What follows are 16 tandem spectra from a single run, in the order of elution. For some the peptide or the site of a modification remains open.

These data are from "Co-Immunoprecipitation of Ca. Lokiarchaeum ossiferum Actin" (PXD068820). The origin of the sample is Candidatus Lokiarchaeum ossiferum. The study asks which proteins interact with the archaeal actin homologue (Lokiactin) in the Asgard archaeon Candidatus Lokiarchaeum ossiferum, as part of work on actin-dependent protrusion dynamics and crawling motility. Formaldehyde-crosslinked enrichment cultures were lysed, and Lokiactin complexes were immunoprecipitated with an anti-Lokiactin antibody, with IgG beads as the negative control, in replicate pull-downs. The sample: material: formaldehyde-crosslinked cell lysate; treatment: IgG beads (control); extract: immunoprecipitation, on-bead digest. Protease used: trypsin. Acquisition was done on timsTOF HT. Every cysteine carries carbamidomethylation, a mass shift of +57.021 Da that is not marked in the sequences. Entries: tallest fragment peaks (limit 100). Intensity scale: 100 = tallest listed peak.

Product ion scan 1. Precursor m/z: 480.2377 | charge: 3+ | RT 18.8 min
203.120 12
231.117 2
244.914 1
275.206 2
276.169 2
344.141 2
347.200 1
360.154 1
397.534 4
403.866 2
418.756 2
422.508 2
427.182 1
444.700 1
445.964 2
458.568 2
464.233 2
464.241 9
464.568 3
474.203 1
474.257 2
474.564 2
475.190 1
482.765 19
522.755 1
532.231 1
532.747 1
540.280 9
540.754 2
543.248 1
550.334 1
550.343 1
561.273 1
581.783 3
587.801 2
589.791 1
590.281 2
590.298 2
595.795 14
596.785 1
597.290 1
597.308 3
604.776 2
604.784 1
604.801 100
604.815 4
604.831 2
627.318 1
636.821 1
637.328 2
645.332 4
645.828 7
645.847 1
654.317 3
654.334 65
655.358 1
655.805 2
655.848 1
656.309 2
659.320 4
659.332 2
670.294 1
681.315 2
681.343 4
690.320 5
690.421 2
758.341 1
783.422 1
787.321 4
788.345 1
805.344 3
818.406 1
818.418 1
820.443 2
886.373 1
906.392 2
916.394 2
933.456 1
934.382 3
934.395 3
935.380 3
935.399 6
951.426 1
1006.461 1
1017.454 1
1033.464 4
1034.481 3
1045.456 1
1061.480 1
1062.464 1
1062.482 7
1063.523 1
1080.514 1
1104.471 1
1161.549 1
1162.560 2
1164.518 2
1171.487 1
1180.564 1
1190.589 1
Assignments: {"275.21": "y2", "550.33": "y5", "482.77": "y8^2", "540.28": "y9^2", "604.80": "y10^2", "654.33": "y11^2", "231.12": "b2", "360.15": "b3", "475.19": "b4", "1164.52": "b10", "474.26": "y8-NH3^2", "1190.59": "y10-H2O", "595.80": "y10-H2O^2", "645.33": "y11-H2O^2", "645.83": "y11-NH3^2", "203.12": "a2", "474.56": "p-NH3^3", "276.17": "FK internal"}
Best candidate: MVEDEREGAFKK (0.99)

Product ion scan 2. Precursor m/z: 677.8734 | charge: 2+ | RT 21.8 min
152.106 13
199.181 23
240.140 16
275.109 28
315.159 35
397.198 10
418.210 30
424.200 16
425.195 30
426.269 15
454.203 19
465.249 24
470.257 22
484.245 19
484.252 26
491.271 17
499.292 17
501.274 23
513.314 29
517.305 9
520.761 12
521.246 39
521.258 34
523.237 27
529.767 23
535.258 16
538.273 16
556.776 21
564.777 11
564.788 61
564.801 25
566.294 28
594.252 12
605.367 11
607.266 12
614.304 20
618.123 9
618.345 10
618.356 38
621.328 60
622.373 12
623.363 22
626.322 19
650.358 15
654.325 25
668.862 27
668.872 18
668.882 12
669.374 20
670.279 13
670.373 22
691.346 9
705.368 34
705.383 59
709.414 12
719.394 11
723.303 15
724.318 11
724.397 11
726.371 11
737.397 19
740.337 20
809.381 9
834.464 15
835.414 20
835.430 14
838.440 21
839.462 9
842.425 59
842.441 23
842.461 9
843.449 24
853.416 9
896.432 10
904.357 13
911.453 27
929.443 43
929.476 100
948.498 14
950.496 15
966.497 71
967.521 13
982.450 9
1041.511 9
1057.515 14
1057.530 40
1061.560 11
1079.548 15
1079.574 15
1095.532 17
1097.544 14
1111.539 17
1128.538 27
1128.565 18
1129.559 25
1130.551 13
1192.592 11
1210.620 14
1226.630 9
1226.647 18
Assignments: {"517.31": "y4", "618.35": "y5", "705.38": "y6", "842.44": "y7", "929.48": "y8", "1057.53": "y9", "1128.57": "y10", "564.79": "y10^2", "621.33": "y11^2", "426.27": "b4", "650.36": "b6", "737.40": "b7", "838.44": "b8", "966.50": "b9", "1079.57": "b10", "499.29": "y4-H2O", "911.45": "y8-H2O", "520.76": "y9-NH3^2", "1111.54": "y10-NH3", "719.39": "b7-H2O", "948.50": "b9-H2O", "1061.56": "b10-H2O", "199.18": "a2", "668.86": "p-H2O^2", "454.20": "HSTQ internal", "843.45": "y7 iso1"}
Best candidate: LLAQSHSTQLEK (0.99)

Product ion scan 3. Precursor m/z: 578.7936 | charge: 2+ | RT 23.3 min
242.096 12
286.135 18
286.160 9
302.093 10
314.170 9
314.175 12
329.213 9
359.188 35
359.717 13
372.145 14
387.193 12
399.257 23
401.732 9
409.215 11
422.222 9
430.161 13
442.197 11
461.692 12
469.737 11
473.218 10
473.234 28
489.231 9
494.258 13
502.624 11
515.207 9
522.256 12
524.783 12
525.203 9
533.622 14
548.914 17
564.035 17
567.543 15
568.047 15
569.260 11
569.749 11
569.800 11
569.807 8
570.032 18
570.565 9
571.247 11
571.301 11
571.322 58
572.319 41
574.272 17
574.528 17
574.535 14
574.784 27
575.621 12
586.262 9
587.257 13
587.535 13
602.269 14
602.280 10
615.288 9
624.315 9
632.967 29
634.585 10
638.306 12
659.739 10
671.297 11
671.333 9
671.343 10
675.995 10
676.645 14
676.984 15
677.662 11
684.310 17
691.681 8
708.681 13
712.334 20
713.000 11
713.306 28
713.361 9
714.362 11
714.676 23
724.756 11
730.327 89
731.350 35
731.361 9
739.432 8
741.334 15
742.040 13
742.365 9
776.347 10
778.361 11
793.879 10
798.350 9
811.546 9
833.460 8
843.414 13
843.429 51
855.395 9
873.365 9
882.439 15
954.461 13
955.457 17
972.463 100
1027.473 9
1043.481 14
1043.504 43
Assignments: {"359.19": "y3", "473.23": "y4", "602.28": "y5", "730.33": "y6", "843.41": "y7", "422.22": "y7^2", "972.46": "y8", "1043.50": "y9", "522.26": "y9^2", "314.17": "b3", "712.33": "y6-H2O", "713.31": "y6-NH3", "954.46": "y8-H2O", "569.80": "p-H2O^2"}
Best candidate: LAEIQENPDK (0.99)

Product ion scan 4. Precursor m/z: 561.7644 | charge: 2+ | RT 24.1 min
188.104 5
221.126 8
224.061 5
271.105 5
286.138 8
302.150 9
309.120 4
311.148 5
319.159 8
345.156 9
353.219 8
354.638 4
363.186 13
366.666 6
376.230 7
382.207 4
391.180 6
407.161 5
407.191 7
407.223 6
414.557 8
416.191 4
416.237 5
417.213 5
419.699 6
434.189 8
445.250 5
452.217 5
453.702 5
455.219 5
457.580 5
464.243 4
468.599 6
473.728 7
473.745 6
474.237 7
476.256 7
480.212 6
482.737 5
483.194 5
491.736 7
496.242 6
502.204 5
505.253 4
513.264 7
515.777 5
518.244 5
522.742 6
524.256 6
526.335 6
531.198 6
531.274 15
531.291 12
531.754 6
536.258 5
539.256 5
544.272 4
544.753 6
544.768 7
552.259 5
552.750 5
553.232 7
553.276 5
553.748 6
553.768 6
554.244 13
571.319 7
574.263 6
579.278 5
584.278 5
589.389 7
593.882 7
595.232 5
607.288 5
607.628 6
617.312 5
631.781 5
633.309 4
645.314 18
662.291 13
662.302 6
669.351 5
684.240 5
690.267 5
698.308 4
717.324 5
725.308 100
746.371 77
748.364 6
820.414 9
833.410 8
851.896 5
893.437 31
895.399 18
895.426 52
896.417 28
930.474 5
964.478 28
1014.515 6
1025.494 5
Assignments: {"363.19": "y3", "531.27": "y5", "645.31": "y6", "746.37": "y7", "893.44": "y8", "964.48": "y9", "482.74": "y9^2", "513.26": "y5-H2O", "473.73": "y9-H2O^2", "574.26": "b6-H2O"}
Best candidate: SAAFTNPAESK (0.90)

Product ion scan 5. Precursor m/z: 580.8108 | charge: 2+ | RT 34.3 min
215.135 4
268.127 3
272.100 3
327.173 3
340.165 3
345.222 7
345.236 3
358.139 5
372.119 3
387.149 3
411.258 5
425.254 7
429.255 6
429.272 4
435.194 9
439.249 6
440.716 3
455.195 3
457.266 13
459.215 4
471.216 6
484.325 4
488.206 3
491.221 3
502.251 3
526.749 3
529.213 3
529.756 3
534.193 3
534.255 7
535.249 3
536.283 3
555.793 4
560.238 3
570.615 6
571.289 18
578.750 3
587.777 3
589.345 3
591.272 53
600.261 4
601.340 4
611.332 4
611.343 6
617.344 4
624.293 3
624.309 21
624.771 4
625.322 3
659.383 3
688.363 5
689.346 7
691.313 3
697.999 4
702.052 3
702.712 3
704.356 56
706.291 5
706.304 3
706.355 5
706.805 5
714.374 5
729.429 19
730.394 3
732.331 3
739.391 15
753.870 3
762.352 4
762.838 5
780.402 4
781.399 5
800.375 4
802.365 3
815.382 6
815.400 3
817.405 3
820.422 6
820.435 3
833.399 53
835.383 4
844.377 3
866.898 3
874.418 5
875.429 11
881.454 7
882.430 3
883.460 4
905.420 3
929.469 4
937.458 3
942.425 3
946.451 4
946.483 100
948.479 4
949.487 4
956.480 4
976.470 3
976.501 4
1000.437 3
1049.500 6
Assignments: {"534.26": "y5", "591.27": "y6", "704.36": "y7", "833.40": "y8", "946.48": "y9", "457.27": "b4", "459.22": "y4-H2O", "815.38": "y8-H2O", "429.27": "a4"}
Best candidate: TILEIGGQDSK (0.99)

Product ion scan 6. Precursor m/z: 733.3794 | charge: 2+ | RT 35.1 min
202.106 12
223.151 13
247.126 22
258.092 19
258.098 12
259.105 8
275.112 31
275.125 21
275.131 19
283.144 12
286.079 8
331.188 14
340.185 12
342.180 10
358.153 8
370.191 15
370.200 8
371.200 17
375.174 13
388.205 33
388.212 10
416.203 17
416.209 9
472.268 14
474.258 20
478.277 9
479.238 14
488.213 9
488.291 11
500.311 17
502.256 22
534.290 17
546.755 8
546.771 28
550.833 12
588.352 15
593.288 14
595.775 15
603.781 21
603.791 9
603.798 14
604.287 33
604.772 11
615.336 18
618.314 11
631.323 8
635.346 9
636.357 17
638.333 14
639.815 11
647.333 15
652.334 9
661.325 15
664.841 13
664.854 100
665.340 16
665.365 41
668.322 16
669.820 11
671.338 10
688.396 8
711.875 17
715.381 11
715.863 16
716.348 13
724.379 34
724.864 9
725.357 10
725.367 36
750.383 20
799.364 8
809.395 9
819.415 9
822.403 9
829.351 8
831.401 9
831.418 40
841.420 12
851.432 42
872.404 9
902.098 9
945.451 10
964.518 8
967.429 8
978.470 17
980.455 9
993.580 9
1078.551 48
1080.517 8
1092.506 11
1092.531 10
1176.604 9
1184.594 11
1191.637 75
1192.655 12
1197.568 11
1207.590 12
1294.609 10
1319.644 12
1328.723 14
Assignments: {"488.29": "y4", "635.35": "y5", "750.38": "y6", "851.43": "y7", "964.52": "y8", "1078.55": "y9", "1191.64": "y10", "664.85": "y11^2", "275.13": "b2", "388.21": "b3", "502.26": "b4", "615.34": "b5", "831.42": "b7", "416.21": "b7^2", "978.47": "b8", "1092.53": "b9", "546.77": "b9^2", "603.78": "b10^2", "1319.64": "b11", "618.31": "y5-NH3", "370.20": "b3-H2O", "247.13": "a2", "474.26": "a4", "724.38": "p-H2O^2", "724.86": "p-NH3^2", "342.18": "NNI internal", "478.28": "HINL internal"}
Best candidate: HHINLTDFNNIK (0.99)

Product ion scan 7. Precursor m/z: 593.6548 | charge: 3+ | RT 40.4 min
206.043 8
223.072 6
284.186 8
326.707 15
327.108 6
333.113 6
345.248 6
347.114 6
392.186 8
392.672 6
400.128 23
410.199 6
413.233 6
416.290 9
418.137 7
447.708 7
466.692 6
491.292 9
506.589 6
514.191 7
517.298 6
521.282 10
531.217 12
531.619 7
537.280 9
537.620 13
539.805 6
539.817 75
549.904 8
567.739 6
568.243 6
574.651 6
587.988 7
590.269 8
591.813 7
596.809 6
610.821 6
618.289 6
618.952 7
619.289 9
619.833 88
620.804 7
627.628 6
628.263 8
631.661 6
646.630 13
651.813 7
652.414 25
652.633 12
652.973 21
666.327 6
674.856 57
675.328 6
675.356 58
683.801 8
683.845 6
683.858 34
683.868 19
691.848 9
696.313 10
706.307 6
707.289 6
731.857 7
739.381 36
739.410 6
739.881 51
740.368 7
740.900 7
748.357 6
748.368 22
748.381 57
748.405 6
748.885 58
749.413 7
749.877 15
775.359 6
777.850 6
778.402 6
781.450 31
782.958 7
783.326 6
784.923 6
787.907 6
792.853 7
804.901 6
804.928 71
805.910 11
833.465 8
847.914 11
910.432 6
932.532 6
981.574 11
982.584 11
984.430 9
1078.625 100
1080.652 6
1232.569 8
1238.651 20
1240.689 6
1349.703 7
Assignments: {"345.25": "y3", "416.29": "y4", "652.41": "y6", "326.71": "y6^2", "781.45": "y7", "981.57": "y9", "491.29": "y9^2", "1078.63": "y10", "539.82": "y10^2", "1238.65": "y11", "619.83": "y11^2", "683.86": "y12^2", "748.38": "y13^2", "804.93": "y14^2", "574.65": "y15^3", "413.23": "b4", "610.82": "y11-H2O^2", "1349.70": "y12-NH3", "674.86": "y12-H2O^2", "675.36": "y12-NH3^2", "739.38": "y13-H2O^2", "739.88": "y13-NH3^2", "587.99": "p-NH3^3", "400.13": "EQC-H2O internal", "418.14": "EQC internal", "748.89": "y13^2 iso1", "982.58": "y9 iso1"}
Best candidate: GIIEQCPSIEHVAVVK (0.99)

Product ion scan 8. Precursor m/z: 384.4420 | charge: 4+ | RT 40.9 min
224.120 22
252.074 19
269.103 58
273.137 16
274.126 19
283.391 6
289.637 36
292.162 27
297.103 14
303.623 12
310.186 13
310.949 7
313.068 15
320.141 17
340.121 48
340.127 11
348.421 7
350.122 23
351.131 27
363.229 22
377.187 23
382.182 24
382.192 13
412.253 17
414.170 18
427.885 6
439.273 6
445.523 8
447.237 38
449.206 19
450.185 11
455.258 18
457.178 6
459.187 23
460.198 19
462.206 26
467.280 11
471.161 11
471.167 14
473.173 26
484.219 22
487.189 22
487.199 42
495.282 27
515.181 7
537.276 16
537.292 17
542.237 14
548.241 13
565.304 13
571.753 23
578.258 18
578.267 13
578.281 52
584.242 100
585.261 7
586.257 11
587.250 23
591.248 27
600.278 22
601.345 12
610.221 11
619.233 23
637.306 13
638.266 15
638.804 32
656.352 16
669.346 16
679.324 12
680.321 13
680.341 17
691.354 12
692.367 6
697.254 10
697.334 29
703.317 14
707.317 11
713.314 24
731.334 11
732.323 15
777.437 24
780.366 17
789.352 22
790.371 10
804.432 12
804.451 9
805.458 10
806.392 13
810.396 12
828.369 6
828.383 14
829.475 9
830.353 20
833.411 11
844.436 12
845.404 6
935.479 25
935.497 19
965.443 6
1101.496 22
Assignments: {"447.24": "y3", "224.12": "y3^2", "578.28": "y4", "289.64": "y4^2", "691.35": "y5", "804.45": "y6", "935.48": "y7", "600.28": "b5", "292.16": "y2-H2O", "713.31": "b6-H2O"}
Best candidate: IFSDHMLIMHYK (0.90)

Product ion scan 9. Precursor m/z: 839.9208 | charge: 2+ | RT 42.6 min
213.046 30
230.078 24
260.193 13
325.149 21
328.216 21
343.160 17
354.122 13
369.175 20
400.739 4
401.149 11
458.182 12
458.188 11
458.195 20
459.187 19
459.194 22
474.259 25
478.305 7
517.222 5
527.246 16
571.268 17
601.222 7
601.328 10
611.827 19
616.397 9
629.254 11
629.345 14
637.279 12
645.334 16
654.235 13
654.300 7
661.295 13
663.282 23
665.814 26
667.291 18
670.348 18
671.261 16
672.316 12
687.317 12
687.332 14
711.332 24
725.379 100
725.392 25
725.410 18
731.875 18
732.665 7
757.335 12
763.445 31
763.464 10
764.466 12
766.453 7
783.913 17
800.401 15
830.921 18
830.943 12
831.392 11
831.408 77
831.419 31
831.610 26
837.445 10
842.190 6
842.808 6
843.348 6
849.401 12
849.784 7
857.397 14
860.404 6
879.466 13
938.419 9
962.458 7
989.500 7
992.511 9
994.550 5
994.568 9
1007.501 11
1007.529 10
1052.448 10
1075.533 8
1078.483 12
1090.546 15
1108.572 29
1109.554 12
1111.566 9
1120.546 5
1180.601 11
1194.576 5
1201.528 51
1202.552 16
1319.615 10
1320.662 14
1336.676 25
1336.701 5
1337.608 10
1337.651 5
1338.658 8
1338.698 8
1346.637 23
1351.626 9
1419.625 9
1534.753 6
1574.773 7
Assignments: {"260.19": "y2", "478.31": "y4", "763.45": "y6", "1007.53": "y8", "1108.57": "y9", "1336.68": "y11", "725.38": "y12^2", "230.08": "b2", "343.16": "b3", "458.19": "b4", "571.27": "b5", "672.32": "b6", "1201.53": "b10", "1419.63": "b12", "989.50": "y8-H2O", "1090.55": "y9-H2O", "325.15": "b3-H2O", "654.30": "b6-H2O", "830.92": "p-H2O^2", "831.41": "p-NH3^2"}
Best candidate: NDLDLTEDERFAIK (0.99)

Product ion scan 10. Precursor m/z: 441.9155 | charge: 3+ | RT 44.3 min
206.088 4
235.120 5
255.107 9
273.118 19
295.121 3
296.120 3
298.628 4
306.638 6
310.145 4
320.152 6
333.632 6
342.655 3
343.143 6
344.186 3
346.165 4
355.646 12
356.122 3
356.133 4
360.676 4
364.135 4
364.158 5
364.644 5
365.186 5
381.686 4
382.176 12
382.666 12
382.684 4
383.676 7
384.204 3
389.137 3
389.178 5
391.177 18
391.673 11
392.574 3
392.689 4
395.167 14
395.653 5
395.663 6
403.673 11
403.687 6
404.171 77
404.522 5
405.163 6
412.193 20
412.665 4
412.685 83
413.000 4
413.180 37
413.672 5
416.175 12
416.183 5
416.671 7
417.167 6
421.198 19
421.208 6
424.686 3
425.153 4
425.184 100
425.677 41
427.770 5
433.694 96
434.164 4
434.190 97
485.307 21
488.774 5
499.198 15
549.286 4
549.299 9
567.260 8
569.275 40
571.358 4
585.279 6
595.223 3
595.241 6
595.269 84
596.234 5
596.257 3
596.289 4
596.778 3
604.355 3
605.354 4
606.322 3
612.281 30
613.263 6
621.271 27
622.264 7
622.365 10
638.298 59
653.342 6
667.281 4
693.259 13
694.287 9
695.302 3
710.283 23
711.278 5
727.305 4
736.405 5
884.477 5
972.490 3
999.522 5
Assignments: {"485.31": "y5", "622.37": "y6", "736.41": "y7", "549.29": "y10^2"}
Best candidate: LLVDFNHPLAGK (0.90)

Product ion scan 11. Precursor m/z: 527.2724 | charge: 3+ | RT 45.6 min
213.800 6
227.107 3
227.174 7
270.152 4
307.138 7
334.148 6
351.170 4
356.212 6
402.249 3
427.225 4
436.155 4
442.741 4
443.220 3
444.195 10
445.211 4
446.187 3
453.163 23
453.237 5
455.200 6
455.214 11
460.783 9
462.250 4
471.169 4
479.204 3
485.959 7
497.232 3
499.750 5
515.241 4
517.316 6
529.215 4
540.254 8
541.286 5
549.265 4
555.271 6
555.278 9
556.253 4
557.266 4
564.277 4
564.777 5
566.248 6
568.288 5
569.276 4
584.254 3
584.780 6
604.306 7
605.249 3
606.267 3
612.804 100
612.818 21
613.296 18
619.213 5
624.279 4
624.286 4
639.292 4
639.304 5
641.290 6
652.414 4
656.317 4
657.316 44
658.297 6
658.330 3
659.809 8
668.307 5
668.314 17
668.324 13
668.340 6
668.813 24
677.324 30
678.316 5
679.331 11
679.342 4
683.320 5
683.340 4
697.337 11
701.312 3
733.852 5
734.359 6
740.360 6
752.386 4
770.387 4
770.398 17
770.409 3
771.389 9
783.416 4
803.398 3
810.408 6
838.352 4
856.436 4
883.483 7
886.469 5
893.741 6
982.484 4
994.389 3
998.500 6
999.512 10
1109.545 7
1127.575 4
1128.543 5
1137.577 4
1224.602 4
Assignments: {"307.14": "y2", "444.20": "y3", "657.32": "y5", "770.40": "y6", "883.48": "y7", "998.50": "y8", "499.75": "y8^2", "564.28": "y9^2", "1224.60": "y10", "612.80": "y10^2", "677.32": "y11^2", "733.85": "y12^2", "227.17": "b2", "356.21": "b3", "697.34": "b6", "810.41": "b7", "1109.55": "y9-H2O", "555.27": "y9-H2O^2", "668.32": "y11-H2O^2", "668.81": "y11-NH3^2", "679.33": "b6-H2O", "455.21": "PEDL internal", "471.17": "EPED internal", "564.78": "y9^2 iso1", "734.36": "y12^2 iso1"}
Best candidate: LLEPEDLINVHCK (0.99)

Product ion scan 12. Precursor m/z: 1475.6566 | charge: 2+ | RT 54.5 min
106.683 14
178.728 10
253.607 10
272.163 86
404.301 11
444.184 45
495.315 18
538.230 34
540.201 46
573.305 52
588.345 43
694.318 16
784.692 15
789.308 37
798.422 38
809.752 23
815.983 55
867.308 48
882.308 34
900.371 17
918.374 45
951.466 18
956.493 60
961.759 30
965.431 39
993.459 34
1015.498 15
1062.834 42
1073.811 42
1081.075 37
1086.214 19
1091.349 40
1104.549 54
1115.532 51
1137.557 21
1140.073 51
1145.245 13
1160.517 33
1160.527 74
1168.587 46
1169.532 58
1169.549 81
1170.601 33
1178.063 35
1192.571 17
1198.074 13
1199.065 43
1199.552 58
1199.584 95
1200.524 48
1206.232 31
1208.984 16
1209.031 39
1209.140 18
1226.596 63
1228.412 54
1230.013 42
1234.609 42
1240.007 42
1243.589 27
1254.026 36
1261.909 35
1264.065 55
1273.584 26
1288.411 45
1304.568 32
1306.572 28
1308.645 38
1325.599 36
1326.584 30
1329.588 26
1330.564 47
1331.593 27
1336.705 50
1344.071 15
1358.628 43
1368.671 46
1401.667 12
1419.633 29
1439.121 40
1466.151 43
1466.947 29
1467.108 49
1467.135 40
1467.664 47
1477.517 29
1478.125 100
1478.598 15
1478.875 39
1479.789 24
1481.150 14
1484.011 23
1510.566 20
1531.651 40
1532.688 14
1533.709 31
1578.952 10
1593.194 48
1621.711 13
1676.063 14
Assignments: {"798.42": "y8", "1169.55": "y12", "1329.59": "y13", "1531.65": "y15", "1325.60": "y24^2", "789.31": "b7", "1306.57": "b11", "1419.63": "b12", "1621.71": "b14", "1160.52": "b10-NH3", "1401.67": "b12-H2O", "1532.69": "b13-H2O", "1467.14": "p-NH3^2"}
Best candidate: EGNPNNYQFIEIMACPGGCINGGGQPR (0.90)

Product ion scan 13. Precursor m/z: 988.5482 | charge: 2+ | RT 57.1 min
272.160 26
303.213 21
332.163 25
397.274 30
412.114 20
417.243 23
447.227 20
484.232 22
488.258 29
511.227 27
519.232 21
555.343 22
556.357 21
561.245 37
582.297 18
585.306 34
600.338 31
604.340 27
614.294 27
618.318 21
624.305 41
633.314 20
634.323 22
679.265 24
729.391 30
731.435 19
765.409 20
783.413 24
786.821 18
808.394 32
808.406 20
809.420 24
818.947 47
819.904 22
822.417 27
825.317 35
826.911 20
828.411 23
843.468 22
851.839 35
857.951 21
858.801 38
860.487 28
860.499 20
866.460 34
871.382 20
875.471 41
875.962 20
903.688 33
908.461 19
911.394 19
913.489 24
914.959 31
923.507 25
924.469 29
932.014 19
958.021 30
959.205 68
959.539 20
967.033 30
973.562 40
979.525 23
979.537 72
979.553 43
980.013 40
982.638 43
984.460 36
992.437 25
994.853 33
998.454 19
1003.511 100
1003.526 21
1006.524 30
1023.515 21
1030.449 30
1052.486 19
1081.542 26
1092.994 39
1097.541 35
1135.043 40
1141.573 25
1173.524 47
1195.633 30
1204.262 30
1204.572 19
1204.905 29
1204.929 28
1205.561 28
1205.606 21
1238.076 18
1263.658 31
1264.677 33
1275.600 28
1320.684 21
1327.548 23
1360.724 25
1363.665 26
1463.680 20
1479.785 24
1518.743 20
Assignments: {"417.24": "y3", "618.32": "y5", "1003.51": "y9", "1263.66": "y11", "1320.68": "y12", "875.47": "y17^2", "932.01": "y18^2", "555.34": "b6", "860.49": "b9", "973.56": "b10", "828.41": "y7-NH3", "1518.74": "y15-NH3", "866.46": "y17-H2O^2", "923.51": "y18-NH3^2", "979.54": "p-H2O^2", "980.01": "p-NH3^2"}
Best candidate: ILITGGTGFIGTNLSNELR (0.99)

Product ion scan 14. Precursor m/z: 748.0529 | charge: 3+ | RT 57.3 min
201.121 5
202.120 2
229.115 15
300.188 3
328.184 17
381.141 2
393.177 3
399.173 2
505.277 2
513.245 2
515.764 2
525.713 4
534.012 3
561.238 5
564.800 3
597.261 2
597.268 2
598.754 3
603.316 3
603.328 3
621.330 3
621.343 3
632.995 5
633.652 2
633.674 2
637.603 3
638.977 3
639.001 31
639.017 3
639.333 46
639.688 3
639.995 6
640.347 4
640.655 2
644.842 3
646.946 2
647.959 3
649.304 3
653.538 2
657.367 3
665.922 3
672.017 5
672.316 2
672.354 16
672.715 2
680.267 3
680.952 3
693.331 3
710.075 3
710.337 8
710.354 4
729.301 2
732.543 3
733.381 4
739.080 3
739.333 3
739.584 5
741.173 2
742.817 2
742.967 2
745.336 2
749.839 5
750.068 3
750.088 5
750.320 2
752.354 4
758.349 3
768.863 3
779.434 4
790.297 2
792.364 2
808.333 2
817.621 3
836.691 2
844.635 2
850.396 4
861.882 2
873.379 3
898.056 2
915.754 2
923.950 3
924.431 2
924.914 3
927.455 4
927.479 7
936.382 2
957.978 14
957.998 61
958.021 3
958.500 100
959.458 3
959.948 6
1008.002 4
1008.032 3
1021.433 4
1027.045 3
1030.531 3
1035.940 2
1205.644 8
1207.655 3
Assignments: {"779.43": "y6", "1205.64": "y10", "603.33": "y10^2", "958.00": "y17^2", "639.00": "y17^3", "229.12": "b2", "328.18": "b3", "924.43": "b9", "201.12": "a2", "300.19": "a3", "597.26": "PGNEQA internal", "639.33": "y17^3 iso1", "958.50": "y17^2 iso1"}
Best candidate: DLVPGNEQAIPTDIIEDFKK (0.80)

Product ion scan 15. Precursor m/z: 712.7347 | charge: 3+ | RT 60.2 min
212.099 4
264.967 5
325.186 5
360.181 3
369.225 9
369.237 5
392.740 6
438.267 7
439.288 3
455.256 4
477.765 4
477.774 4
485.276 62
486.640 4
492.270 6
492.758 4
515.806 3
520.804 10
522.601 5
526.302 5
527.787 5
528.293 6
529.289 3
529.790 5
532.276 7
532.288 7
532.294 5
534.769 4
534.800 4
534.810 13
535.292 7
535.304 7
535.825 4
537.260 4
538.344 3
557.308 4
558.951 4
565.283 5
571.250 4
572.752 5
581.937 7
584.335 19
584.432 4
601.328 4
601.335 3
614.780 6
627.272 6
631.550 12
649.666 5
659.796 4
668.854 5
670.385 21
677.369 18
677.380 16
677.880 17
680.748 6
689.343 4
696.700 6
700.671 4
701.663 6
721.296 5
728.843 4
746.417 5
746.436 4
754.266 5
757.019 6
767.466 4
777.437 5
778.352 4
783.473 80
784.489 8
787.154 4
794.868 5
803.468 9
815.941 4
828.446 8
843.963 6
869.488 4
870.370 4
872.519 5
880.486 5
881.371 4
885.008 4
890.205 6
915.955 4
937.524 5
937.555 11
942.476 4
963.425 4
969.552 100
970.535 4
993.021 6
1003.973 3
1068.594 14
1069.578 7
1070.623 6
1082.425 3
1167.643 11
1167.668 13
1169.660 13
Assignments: {"369.23": "y3", "532.29": "y4", "969.55": "y8", "485.28": "y8^2", "534.81": "y9^2", "677.37": "y12^2", "557.31": "b5", "670.39": "b6", "783.47": "b7", "937.56": "b9", "1068.59": "b10", "534.80": "b10^2", "1167.64": "b11", "584.34": "b11^2", "746.42": "b14^2", "526.30": "y9-NH3^2", "668.85": "y12-NH3^2", "325.19": "PNL internal", "601.34": "PNLIY internal"}
Best candidate: SRELAIIPGMVPNLIYPPR (0.99)

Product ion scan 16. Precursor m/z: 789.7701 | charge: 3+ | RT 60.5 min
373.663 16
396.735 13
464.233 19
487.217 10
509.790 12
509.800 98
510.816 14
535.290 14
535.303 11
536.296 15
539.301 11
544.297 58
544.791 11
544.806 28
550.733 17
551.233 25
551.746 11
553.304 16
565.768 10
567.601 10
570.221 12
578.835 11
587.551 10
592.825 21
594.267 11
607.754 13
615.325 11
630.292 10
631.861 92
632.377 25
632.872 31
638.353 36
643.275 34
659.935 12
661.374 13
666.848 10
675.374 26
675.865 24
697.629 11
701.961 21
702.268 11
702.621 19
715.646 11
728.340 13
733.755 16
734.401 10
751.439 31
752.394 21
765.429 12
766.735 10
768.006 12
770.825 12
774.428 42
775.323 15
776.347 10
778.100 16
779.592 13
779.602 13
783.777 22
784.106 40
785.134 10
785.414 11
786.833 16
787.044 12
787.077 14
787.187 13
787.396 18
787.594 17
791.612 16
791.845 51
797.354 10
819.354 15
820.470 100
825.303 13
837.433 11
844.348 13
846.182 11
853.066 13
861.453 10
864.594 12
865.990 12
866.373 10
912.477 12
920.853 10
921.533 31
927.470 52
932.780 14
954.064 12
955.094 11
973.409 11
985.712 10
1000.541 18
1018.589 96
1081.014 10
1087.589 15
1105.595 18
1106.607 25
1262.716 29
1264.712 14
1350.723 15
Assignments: {"638.35": "y6", "751.44": "y7", "921.53": "y9", "1018.59": "y10", "509.80": "y10^2", "1262.72": "y12", "631.86": "y12^2", "774.43": "y15^2", "820.47": "b9", "509.79": "b11^2", "1105.60": "b12", "553.30": "b12^2", "675.37": "b14^2", "752.39": "b16^2", "734.40": "y7-NH3", "765.43": "y15-H2O^2", "1000.54": "b11-H2O", "1087.59": "b12-H2O", "544.30": "b12-H2O^2", "592.83": "b13-H2O^2", "783.78": "p-H2O^3", "784.11": "p-NH3^3"}
Best candidate: IAGSHIAGIPTSPFPGIIGTSVFK (0.90)